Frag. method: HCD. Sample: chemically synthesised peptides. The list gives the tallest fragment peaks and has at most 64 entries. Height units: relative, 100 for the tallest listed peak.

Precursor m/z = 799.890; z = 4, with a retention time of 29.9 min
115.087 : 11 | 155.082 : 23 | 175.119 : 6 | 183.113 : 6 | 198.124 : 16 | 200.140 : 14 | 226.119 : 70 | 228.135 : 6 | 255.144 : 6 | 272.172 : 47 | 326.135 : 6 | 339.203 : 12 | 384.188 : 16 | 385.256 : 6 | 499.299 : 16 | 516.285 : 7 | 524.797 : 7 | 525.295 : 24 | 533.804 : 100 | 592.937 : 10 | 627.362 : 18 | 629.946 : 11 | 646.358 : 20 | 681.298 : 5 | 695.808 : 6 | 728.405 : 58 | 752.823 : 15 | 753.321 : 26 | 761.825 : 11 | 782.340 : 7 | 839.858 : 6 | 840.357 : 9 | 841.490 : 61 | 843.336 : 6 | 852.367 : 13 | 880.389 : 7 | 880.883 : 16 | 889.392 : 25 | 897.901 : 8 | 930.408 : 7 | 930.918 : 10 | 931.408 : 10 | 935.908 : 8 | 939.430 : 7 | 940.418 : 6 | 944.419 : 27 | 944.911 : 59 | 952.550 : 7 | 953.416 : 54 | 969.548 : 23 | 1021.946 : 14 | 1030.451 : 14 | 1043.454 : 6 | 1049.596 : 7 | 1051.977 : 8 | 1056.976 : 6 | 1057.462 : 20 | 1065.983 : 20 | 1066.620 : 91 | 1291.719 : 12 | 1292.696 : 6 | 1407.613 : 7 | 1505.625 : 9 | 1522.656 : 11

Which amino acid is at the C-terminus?
Arginine (R).

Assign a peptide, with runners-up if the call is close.
#1 QVDAQAQEREHDDPTGQPGAPQLTQNIPR (confident, 99%)

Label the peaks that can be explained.
| m/z | ion |
|---|---|
| 175.12 | y1 |
| 272.17 | y2 |
| 385.26 | y3 |
| 499.30 | y4 |
| 627.36 | y5 |
| 728.41 | y6 |
| 841.49 | y7 |
| 969.55 | y8 |
| 533.80 | y9++ |
| 1291.72 | y12 |
| 646.36 | y12++ |
| 228.14 | b2 |
| 1407.61 | b12 |
| 1522.66 | b13 |
| 761.83 | b13++ |
| 889.39 | b16++ |
| 953.42 | b17++ |
| 1030.45 | b19++ |
| 1065.98 | b20++ |
| 255.14 | y2-NH3 |
| 524.80 | y9-H2O++ |
| 525.30 | y9-NH3++ |
| 326.14 | b3-NH3 |
| 695.81 | b12-NH3++ |
| 1505.63 | b13-NH3 |
| 752.82 | b13-H2O++ |
| 753.32 | b13-NH3++ |
| 852.37 | b15-NH3++ |
| 880.39 | b16-H2O++ |
| 880.88 | b16-NH3++ |
| 944.42 | b17-H2O++ |
| 944.91 | b17-NH3++ |
| 1021.95 | b19-NH3++ |
| 1056.98 | b20-H2O++ |
| 1057.46 | b20-NH3++ |
| 200.14 | a2 |
| 155.08 | internal-PG |
| 198.12 | internal-QP-CO |
| 226.12 | internal-QP |
| 339.20 | internal-PQL |
| 384.19 | internal-PTGQ |

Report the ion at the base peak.
At m/z 533.804: y9++, corresponding to the last 9 residues (PQLTQNIPR), charge 2+.